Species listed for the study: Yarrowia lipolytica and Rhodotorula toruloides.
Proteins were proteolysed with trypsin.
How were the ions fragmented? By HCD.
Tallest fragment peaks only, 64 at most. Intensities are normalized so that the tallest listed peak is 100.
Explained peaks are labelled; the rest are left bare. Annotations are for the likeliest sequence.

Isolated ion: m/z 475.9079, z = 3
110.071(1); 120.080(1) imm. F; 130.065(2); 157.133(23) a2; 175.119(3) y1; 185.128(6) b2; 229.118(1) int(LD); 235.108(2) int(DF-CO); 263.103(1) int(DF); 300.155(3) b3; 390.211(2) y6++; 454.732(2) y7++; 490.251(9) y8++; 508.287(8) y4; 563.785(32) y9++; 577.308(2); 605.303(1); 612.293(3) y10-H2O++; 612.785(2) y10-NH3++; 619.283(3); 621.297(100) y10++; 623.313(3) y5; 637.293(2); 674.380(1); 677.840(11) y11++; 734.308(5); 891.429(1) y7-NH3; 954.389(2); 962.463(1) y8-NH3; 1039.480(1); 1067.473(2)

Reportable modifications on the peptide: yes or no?
Affirmative: deamidation on N8.

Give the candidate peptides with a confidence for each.
ALDFAERN(deam)GYIR, 0.99